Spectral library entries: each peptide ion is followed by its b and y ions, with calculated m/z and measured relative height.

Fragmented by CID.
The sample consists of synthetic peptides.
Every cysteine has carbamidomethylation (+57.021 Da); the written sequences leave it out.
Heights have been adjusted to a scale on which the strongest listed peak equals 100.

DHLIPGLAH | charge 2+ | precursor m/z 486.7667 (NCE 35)
  156.077 -> 20 y1
  227.114 -> 10 y2
  253.093 -> 77 b2
  340.198 -> 4 y3
  366.177 -> 100 b3
  373.713 -> 1 b7 2+
  397.219 -> 5 y4
  429.253 -> 43 y8 2+
  479.261 -> 72 b4
  494.272 -> 98 y5
  576.314 -> 1 b5
  607.356 -> 71 y6
  633.336 -> 1 b6
  720.440 -> 78 y7
  746.420 -> 7 b7
  817.457 -> 37 b8

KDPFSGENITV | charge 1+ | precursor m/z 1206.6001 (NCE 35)
  488.250 -> 3 b4
  575.304 -> 5 y5
  632.325 -> 13 y6
  719.357 -> 4 y7
  761.346 -> 22 b7
  875.389 -> 16 b8
  963.478 -> 84 y9
  988.473 -> 100 b9
  1078.505 -> 6 y10
  1089.521 -> 43 b10

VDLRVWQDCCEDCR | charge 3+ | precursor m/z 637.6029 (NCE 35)
  215.103 -> 11 b2
  290.113 -> 2 y4 2+
  328.187 -> 2 b3
  335.150 -> 54 y2
  370.129 -> 16 y5 2+
  385.221 -> 17 b6 2+
  449.251 -> 57 b7 2+
  450.177 -> 93 y3
  484.288 -> 24 b4
  506.764 -> 45 b8 2+
  507.657 -> 41 y7 2+
  571.687 -> 53 y8 2+
  579.219 -> 67 y4
  583.356 -> 47 b5
  586.779 -> 61 b9 2+
  664.726 -> 54 y9 2+
  666.795 -> 28 b10 2+
  714.260 -> 22 y10 2+
  731.316 -> 31 b11 2+
  739.250 -> 95 y5
  769.436 -> 62 b6
  788.830 -> 43 b12 2+
  792.311 -> 26 y11 2+
  848.853 -> 100 y12 2+
  868.845 -> 14 b13 2+
  897.494 -> 53 b7
  899.280 -> 44 y6
  906.367 -> 48 y13 2+
  1012.521 -> 25 b8
  1014.307 -> 78 y7
  1142.366 -> 9 y8
  1172.552 -> 9 b9

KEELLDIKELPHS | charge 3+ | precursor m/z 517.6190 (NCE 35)
  243.109 -> 2 y2
  340.162 -> 6 y3
  355.695 -> 7 y6 2+
  412.237 -> 100 y7 2+
  453.246 -> 3 y4
  469.751 -> 2 y8 2+
  485.284 -> 2 b8 2+
  500.271 -> 2 b4
  549.806 -> 1 b9 2+
  582.288 -> 17 y5
  606.348 -> 3 b10 2+
  613.356 -> 2 b5
  647.356 -> 7 y11 2+
  654.874 -> 14 b11 2+
  710.383 -> 6 y6
  711.877 -> 30 y12 2+
  728.383 -> 47 b6
  823.467 -> 1 y7
  841.467 -> 5 b7

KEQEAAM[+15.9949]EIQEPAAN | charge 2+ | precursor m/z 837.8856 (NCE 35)
  258.145 -> 2 b2
  372.188 -> 34 y4
  386.203 -> 1 b3
  501.230 -> 8 y5
  515.246 -> 3 b4
  586.283 -> 7 b5
  587.774 -> 2 b10 2+
  629.289 -> 13 y6
  652.295 -> 5 b11 2+
  657.320 -> 10 b6
  700.822 -> 4 b12 2+
  736.340 -> 18 b13 2+
  742.373 -> 6 y7
  771.859 -> 56 b14 2+
  804.356 -> 11 b7
  871.416 -> 4 y8
  933.398 -> 12 b8
  1018.451 -> 7 y9
  1046.482 -> 42 b9
  1089.488 -> 6 y10
  1160.525 -> 2 y11
  1174.541 -> 34 b10
  1303.583 -> 100 b11

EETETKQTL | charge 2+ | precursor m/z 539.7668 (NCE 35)
  233.150 -> 48 y2
  259.092 -> 24 b2
  360.140 -> 10 b3
  361.208 -> 21 y3
  410.724 -> 34 y7 2+
  474.219 -> 100 b8 2+
  475.245 -> 14 y8 2+
  489.183 -> 86 b4
  590.230 -> 90 b5
  718.325 -> 14 b6
  719.393 -> 31 y6
  820.441 -> 52 y7
  846.384 -> 34 b7
  947.432 -> 21 b8

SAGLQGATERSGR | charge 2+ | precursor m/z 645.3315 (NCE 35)
  216.098 -> 54 b3
  232.140 -> 10 y2
  319.172 -> 82 y3
  329.182 -> 31 b4
  353.186 -> 5 y6 2+
  388.704 -> 8 y7 2+
  417.215 -> 26 y8 2+
  457.241 -> 26 b5
  475.274 -> 100 y4
  481.244 -> 26 y9 2+
  486.249 -> 8 b10 2+
  514.262 -> 8 b6
  529.765 -> 8 b11 2+
  537.786 -> 41 y10 2+
  558.276 -> 10 b12 2+
  566.297 -> 100 y11 2+
  585.299 -> 10 b7
  601.815 -> 21 y12 2+
  604.316 -> 15 y5
  686.347 -> 5 b8
  705.364 -> 21 y6
  776.401 -> 10 y7
  815.389 -> 23 b9
  833.422 -> 56 y8
  961.481 -> 21 y9
  971.490 -> 31 b10
  1058.522 -> 13 b11
  1115.544 -> 59 b12

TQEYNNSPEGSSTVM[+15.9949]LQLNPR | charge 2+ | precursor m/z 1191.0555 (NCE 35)
  359.156 -> 3 b3
  386.215 -> 13 y3
  499.299 -> 21 y4
  522.219 -> 4 b4
  627.357 -> 31 y5
  636.262 -> 4 b5
  740.441 -> 26 y6
  750.305 -> 8 b6
  772.891 -> 3 y14 2+
  837.337 -> 15 b7
  887.477 -> 64 y7
  930.449 -> 5 y17 2+
  986.545 -> 19 y8
  1011.981 -> 19 y18 2+
  1063.433 -> 8 b9
  1076.502 -> 13 y19 2+
  1087.593 -> 19 y9
  1120.454 -> 3 b10
  1174.625 -> 50 y10
  1207.486 -> 4 b11
  1261.657 -> 13 y11
  1294.518 -> 4 b12
  1318.678 -> 29 y12
  1395.566 -> 2 b13
  1447.721 -> 3 y13
  1494.634 -> 15 b14
  1544.774 -> 100 y14
  1631.806 -> 30 y15
  1641.670 -> 6 b15
  1745.849 -> 10 y16
  1754.754 -> 9 b16
  1859.892 -> 8 y17
  1882.812 -> 7 b17
  1995.896 -> 11 b18

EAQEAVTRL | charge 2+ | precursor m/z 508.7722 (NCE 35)
  201.087 -> 4 b2
  288.203 -> 20 y2
  329.146 -> 14 b3
  389.251 -> 78 y3
  408.732 -> 14 y7 2+
  443.225 -> 100 b8 2+
  444.251 -> 41 y8 2+
  458.188 -> 5 b4
  488.319 -> 58 y4
  529.225 -> 8 b5
  559.356 -> 34 y5
  628.294 -> 11 b6
  688.399 -> 25 y6
  729.341 -> 4 b7
  816.457 -> 7 y7
  885.442 -> 7 b8

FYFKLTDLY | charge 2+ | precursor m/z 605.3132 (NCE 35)
  182.081 -> 16 y1
  295.165 -> 10 y2
  311.139 -> 32 b2
  410.192 -> 9 y3
  458.207 -> 11 b3
  511.240 -> 7 y4
  514.776 -> 32 b8 2+
  531.779 -> 2 y8 2+
  586.302 -> 6 b4
  624.324 -> 4 y5
  699.386 -> 8 b5
  752.419 -> 12 y6
  800.434 -> 29 b6
  899.487 -> 100 y7
  915.461 -> 19 b7
  1028.545 -> 69 b8
  1062.551 -> 3 y8